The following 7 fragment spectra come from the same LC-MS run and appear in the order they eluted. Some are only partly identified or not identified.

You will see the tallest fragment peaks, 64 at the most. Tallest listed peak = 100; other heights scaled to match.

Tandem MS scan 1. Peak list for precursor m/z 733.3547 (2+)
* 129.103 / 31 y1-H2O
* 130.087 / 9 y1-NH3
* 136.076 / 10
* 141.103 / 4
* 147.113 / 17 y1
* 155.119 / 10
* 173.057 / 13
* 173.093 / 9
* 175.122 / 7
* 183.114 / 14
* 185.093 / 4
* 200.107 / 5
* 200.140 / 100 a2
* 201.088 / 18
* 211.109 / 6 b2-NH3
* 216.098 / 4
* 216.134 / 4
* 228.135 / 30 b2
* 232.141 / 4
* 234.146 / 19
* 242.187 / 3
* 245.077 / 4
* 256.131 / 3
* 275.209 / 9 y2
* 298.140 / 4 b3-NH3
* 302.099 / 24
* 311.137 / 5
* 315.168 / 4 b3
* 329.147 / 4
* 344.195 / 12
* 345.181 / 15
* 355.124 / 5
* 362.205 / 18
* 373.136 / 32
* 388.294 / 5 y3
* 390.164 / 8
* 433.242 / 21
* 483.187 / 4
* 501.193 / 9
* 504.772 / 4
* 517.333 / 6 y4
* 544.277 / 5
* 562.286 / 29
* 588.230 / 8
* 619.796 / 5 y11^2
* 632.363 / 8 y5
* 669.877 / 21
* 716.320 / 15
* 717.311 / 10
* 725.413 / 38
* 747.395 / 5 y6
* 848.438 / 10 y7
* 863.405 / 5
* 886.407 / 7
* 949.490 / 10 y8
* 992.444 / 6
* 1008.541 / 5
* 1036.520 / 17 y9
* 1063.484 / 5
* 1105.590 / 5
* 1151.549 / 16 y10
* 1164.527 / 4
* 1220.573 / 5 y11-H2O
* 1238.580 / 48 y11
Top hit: NLSDSTTDDELKK (confident)
Modified residues: none
Molecular formula: C59H100N16O27
Share of listed intensity explained: 43%
Cleavages seen: 11 of 12
Neutral mass: 1464.695 Da
Order not fixed by the main ion series: N1-L2
Probable co-eluting peptide: AETTAEEEETEVK, 2+, precursor 733.33. Ions: b2 = 201.09 | y7 = 863.41 | y8 = 992.44 | y9 = 1063.48 | y10 = 1164.53

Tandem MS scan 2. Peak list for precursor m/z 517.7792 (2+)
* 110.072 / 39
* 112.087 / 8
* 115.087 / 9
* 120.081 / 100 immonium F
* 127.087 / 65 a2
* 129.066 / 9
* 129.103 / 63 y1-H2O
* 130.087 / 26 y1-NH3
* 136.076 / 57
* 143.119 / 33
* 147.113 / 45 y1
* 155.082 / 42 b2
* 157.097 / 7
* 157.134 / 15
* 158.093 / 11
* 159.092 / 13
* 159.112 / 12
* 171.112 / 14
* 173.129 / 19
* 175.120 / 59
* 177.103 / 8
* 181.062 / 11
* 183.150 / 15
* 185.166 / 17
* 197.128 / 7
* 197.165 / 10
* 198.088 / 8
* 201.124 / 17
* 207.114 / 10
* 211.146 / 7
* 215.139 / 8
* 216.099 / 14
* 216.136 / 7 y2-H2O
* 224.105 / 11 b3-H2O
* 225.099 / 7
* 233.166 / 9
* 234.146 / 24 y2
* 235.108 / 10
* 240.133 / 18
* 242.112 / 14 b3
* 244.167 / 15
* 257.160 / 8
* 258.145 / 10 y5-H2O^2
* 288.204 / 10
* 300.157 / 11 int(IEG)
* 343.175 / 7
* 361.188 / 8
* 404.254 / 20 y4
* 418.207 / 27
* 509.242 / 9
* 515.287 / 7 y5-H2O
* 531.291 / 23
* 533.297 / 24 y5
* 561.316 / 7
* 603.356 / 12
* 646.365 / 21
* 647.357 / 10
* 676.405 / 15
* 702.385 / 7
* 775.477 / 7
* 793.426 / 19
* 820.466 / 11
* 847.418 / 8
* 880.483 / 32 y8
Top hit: GPSFIEGISK (confident)
Modified residues: none
Molecular formula: C47H75N11O15
Share of listed intensity explained: 42%
Cleavages seen: 6 of 9
Neutral mass: 1033.544 Da
Order not fixed by the main ion series: G1-P2, F4-I5, G7-I8

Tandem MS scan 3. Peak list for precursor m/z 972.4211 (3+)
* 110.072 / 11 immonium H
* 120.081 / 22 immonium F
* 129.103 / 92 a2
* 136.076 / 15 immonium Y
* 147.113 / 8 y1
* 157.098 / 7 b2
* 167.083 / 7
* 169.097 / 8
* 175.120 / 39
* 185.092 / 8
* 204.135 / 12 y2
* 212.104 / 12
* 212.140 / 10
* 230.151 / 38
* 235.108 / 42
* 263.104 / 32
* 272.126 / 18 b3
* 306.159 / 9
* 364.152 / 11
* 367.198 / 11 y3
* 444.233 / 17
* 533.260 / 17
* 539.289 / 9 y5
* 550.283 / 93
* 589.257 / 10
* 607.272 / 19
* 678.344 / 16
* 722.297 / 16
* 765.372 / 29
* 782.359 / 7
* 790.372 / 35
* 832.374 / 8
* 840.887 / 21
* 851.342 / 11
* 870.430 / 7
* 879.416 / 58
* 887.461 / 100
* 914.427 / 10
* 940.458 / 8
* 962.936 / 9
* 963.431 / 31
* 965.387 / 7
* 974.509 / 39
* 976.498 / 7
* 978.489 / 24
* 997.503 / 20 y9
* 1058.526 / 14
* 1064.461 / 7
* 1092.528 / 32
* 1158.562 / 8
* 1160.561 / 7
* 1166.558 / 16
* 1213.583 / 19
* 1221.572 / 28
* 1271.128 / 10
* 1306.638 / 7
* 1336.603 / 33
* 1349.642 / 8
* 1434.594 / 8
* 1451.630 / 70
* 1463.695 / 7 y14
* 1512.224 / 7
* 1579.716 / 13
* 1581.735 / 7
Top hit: VGDFNESTYYM[Oxidation]EGNTGHPVFDTAYGK (probable)
Modified residues: oxidation on M11
Molecular formula: C129H179N31O45S
Share of listed intensity explained: 17%
Cleavages seen: 8 of 25
Neutral mass: 2914.241 Da
Order not fixed by the main ion series: V1-G2, F4-E12, G13-H17, P18-D21, T22-A23

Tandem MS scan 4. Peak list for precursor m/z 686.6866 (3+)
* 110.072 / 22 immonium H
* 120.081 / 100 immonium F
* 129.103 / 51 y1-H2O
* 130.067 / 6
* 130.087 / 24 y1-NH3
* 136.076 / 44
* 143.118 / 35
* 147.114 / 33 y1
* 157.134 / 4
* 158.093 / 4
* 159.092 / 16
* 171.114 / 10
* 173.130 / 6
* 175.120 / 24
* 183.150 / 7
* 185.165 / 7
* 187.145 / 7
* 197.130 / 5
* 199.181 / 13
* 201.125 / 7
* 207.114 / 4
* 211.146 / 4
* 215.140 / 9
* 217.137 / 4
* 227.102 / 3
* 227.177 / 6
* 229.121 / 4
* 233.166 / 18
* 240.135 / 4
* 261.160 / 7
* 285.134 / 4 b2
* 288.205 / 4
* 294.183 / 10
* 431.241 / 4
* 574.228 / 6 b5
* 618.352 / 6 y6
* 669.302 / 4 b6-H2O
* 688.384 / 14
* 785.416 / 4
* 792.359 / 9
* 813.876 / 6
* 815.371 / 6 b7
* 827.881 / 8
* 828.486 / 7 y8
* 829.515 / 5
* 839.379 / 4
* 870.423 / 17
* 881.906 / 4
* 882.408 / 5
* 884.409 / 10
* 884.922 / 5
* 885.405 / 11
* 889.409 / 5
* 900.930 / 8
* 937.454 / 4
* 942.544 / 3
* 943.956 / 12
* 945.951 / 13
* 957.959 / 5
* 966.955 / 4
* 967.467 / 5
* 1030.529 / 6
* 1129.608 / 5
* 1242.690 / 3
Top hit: HFSDSLQSLTNPIGTVVDK (probable)
Modified residues: none
Molecular formula: C90H144N24O31
Share of listed intensity explained: 37%
Cleavages seen: 6 of 18
Neutral mass: 2057.038 Da
Order not fixed by the main ion series: H1-F2, S3-S5, L6-Q7, S8-N11, P12-I13, G14-D18

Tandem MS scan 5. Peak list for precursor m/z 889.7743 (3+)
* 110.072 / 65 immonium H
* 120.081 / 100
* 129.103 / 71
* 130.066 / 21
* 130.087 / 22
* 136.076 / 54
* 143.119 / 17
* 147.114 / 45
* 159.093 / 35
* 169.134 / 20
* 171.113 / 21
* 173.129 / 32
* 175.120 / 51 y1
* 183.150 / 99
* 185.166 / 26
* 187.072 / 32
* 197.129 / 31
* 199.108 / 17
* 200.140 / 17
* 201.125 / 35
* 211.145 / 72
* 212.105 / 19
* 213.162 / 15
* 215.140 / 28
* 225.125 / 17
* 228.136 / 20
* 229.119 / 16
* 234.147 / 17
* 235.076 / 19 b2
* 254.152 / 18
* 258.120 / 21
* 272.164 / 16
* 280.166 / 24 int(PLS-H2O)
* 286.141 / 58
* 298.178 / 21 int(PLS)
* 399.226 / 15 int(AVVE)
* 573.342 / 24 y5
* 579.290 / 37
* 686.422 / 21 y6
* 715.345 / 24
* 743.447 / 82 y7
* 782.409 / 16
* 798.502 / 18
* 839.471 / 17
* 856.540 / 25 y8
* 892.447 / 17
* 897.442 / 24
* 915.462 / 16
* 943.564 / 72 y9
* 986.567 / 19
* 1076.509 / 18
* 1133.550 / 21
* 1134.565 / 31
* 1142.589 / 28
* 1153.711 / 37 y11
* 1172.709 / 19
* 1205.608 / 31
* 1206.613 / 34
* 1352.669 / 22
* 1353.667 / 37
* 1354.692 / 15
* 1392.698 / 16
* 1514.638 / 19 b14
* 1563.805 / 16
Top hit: M[Oxidation]SPAIDHLDAMDSNPLSLGLAVVER (possible) or MSPAIDHLDAM[Oxidation]DSNPLSLGLAVVER (unlikely)
Localization is not certain.
Neutral mass: 2666.301 Da

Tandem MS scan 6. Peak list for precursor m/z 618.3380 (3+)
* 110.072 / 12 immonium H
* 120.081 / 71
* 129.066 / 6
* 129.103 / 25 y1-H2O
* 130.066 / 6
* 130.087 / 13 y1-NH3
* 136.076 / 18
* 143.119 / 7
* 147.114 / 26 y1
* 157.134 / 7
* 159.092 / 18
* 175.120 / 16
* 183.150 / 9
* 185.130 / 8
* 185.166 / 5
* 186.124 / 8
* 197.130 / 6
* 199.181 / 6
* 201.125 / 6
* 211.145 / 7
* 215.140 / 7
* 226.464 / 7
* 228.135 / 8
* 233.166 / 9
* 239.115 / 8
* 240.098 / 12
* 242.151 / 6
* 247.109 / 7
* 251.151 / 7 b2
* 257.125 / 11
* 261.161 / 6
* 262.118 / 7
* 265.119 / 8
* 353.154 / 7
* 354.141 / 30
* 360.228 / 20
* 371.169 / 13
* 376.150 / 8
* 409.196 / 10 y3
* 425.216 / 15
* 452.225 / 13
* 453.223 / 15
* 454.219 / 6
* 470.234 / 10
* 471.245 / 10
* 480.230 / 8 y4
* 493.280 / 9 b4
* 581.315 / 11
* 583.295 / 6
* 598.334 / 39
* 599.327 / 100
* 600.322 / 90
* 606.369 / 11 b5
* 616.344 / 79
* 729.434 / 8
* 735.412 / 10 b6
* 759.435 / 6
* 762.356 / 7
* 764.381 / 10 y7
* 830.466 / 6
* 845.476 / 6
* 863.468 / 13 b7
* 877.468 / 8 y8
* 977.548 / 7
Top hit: HLLELEQLLNGIAMMK (probable)
Modified residues: none
Molecular formula: C82H141N21O23S2
Share of listed intensity explained: 17%
Cleavages seen: 10 of 15
Neutral mass: 1851.992 Da
Order not fixed by the main ion series: H1-L2, L3-E4, N10-I12

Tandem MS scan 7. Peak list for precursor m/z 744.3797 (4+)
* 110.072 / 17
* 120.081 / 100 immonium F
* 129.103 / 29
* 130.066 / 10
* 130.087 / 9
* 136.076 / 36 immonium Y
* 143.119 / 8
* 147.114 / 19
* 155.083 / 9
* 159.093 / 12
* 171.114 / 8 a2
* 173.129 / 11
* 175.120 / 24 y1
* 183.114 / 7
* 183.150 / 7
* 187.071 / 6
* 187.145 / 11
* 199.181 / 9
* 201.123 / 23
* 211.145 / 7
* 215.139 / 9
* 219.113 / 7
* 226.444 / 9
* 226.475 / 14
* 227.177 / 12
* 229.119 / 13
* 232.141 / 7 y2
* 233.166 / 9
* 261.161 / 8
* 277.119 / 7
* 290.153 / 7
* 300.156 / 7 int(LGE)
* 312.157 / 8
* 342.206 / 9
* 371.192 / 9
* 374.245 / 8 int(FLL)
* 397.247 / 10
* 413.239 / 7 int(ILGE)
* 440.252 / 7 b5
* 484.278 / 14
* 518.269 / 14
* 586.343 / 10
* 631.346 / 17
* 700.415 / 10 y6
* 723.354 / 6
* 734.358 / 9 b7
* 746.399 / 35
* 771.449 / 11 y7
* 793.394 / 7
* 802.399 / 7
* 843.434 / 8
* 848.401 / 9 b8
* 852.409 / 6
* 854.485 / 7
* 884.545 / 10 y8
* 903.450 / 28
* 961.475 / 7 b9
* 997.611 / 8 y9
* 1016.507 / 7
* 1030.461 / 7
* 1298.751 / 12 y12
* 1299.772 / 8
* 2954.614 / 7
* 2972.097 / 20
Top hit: TPAAVMYNILGEDDGEPGFLLANQLIGR (probable)
Modified residues: none
Molecular formula: C132H208N34O42S
Share of listed intensity explained: 35%
Cleavages seen: 11 of 27
Neutral mass: 2973.490 Da
Order not fixed by the main ion series: T1-V5, M6-Y7, L10-E16, P17-F19, N23-I26

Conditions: The protease here was trypsin. Method used for fragmentation: HCD.